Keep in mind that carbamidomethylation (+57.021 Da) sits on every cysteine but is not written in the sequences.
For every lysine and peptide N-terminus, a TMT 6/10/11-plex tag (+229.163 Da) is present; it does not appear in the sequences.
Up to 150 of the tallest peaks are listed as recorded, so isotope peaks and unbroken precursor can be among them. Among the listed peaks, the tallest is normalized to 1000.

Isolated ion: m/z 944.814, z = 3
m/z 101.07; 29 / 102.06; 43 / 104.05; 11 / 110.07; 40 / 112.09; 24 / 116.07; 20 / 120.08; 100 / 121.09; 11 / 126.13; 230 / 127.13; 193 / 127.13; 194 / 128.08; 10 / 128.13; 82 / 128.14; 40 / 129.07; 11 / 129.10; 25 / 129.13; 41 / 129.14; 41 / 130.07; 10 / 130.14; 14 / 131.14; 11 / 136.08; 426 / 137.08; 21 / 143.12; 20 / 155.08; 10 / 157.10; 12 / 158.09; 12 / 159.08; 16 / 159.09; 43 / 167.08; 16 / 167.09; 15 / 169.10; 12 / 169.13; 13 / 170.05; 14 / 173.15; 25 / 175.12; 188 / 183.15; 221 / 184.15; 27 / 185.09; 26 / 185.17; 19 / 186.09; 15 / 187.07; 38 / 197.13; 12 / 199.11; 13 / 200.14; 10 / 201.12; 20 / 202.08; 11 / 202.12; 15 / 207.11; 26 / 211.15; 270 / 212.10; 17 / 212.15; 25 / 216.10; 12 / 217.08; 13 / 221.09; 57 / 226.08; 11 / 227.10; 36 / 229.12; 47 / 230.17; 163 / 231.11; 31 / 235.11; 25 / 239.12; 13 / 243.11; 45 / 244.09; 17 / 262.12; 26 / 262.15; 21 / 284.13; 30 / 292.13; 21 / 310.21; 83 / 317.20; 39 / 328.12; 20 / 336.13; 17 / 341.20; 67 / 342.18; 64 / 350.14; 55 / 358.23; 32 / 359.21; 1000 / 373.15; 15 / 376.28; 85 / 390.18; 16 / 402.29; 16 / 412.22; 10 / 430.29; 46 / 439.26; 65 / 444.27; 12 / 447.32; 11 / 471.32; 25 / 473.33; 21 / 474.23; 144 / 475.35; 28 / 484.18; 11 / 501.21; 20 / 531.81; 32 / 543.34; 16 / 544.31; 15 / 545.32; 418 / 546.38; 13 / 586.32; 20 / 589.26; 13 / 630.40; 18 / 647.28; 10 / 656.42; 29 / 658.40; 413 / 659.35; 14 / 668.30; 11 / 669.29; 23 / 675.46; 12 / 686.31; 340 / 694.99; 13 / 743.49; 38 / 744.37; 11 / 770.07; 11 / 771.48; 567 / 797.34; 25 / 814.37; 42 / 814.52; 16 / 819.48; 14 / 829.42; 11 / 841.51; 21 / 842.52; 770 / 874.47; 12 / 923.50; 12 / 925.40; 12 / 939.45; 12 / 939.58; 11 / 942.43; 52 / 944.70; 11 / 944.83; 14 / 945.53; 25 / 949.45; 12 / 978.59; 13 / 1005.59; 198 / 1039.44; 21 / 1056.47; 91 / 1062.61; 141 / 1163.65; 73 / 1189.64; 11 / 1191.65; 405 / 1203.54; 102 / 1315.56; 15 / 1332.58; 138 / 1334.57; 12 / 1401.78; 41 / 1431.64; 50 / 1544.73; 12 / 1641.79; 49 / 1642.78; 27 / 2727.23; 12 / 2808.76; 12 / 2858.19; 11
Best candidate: SIDILAYGEPLVEFNQQPDDPSR
ID confidence: 0.99
Formula: C123[13C]4H195N30[15N]O42
Calculated mass: 2831.4180 Da
Share of listed intensity explained: 88%
From protein: 2-Keto-3-deoxygluconate kinase (kdgK, Q0K1X2)
Location: 2-24
Precursor neutral mass: 2831.420 Da
Stretches of unproven order: none
Annotated peaks: y1 175.12 | y2 262.15 | y3 359.21 | y4 474.23 | y5 589.26 | y6 686.31 | y7 814.37 | y8 942.43 | y9 1056.47 | y10 1203.54 | y11 1332.58 | y13 1544.73 | y14 1641.79 | b1 317.20 | b2 430.29 | b3 545.32 | b4 658.40 | b5 771.48 | b6 842.52 | b7 1005.59 | b8 1062.61 | b9 1191.65 | b11 1401.78 | y1-NH3 158.09 | y3-H2O 341.20 | y3-NH3 342.18 | y6-H2O 668.30 | y6-NH3 669.29 | y7-NH3 797.34 | y8-NH3 925.40 | y9-NH3 1039.44 | y11-NH3 1315.56 | a2 402.29 | a4 630.40 | a5 743.49 | a6 814.52 | a9 1163.65 | int(PS-CO) 157.10 | int(GE-CO) 159.08 | int(PS-H2O) 167.08 | int(PL-CO) 183.15 | int(PS) 185.09 | int(GE) 187.07 | int(EP-CO) 199.11 | int(ID-CO) 201.12 | int(AY-CO) 207.11 | int(PL) 211.15 | int(YG) 221.09 | int(EP) 227.10 | int(ID) 229.12 | int(AY) 235.11 | int(NQ) 243.11 | int(FN) 262.12 | int(GEP) 284.13 | int(AYG) 292.13 | int(PLV) 310.21 | int(PDD) 328.12 | int(YGE) 350.14 | int(FNQ) 390.18 | int(EPLV) 439.26 | int(PLVEF) 586.32 | imm. Q 101.07 | imm. E 102.06 | imm. R-NH3 112.09 | imm. F 120.08 | imm. Y 136.08 | intact tag 230.17 | reporter ion 126.13 | reporter ion 127.13 | reporter ion 127.13 | reporter ion 128.13 | reporter ion 128.14 | reporter ion 129.13 | reporter ion 129.14 | reporter ion 130.14 | reporter ion 131.14 | imm. F isotope 121.09 | imm. Y isotope 137.08 | int(PL-CO) isotope 184.15 | int(PL) isotope 212.15 | y14 isotope 1642.78

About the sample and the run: Sample source (organism): Cupriavidus necator H16. The sample: strain: H16; material: cells. For digestion, trypsin was used. Recorded on Q Exactive. Processing: isotope clusters collapsed and converted to charge 1; other peaks left as measured.